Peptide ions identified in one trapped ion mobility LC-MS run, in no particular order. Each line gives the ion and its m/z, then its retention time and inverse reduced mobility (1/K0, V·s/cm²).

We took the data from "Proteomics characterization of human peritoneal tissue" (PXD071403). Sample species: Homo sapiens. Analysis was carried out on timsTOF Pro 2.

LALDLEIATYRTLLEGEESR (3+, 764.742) RT 76.2 min; 1/K0 = 0.926
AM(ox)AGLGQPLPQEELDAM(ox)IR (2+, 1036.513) RT 51.7 min; 1/K0 = 1.178
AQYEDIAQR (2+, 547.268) RT 16.2 min; 1/K0 = 0.856
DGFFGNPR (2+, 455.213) RT 39.3 min; 1/K0 = 0.805
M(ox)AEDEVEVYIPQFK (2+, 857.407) RT 64.0 min; 1/K0 = 1.057
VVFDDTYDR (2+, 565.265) RT 29.5 min; 1/K0 = 0.900
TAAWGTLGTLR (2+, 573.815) RT 48.8 min; 1/K0 = 0.876
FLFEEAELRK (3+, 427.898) RT 44.1 min; 1/K0 = 0.745
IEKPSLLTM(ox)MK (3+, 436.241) RT 32.0 min; 1/K0 = 0.769
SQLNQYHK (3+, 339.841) RT 5.0 min; 1/K0 = 0.674
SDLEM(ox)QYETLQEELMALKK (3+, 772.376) RT 73.1 min; 1/K0 = 0.958
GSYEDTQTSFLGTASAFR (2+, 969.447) RT 59.9 min; 1/K0 = 1.140
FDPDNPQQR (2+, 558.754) RT 12.8 min; 1/K0 = 0.860
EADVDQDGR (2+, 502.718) RT 4.6 min; 1/K0 = 0.837
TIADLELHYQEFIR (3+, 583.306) RT 65.7 min; 1/K0 = 0.896
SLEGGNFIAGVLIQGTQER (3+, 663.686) RT 72.1 min; 1/K0 = 0.964
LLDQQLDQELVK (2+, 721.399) RT 50.1 min; 1/K0 = 0.988
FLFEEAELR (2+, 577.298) RT 59.0 min; 1/K0 = 0.917
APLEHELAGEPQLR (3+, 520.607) RT 30.5 min; 1/K0 = 0.801
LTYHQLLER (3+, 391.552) RT 30.7 min; 1/K0 = 0.756
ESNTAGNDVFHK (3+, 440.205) RT 9.8 min; 1/K0 = 0.753
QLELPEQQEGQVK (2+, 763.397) RT 29.6 min; 1/K0 = 1.030
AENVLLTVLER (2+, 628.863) RT 70.2 min; 1/K0 = 0.938
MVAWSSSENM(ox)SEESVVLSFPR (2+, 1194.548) RT 67.0 min; 1/K0 = 1.254
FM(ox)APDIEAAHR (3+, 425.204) RT 25.8 min; 1/K0 = 0.775
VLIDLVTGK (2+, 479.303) RT 53.3 min; 1/K0 = 0.801
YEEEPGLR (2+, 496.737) RT 14.5 min; 1/K0 = 0.828
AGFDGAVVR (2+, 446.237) RT 22.0 min; 1/K0 = 0.795
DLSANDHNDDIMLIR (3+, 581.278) RT 47.0 min; 1/K0 = 0.810
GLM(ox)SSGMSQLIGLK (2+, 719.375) RT 57.3 min; 1/K0 = 1.021
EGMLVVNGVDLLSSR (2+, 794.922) RT 68.4 min; 1/K0 = 1.044
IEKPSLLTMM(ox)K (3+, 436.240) RT 30.1 min; 1/K0 = 0.769
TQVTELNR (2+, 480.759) RT 10.6 min; 1/K0 = 0.829
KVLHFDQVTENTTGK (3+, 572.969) RT 19.4 min; 1/K0 = 0.803
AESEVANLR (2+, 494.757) RT 14.2 min; 1/K0 = 0.843
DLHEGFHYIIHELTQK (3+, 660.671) RT 65.0 min; 1/K0 = 0.886
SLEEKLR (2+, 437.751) RT 23.0 min; 1/K0 = 0.797
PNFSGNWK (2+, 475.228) RT 25.7 min; 1/K0 = 0.786
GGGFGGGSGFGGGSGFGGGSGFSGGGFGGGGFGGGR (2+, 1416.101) RT 65.4 min; 1/K0 = 1.337
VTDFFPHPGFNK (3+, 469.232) RT 43.6 min; 1/K0 = 0.789
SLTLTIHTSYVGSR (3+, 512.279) RT 38.1 min; 1/K0 = 0.777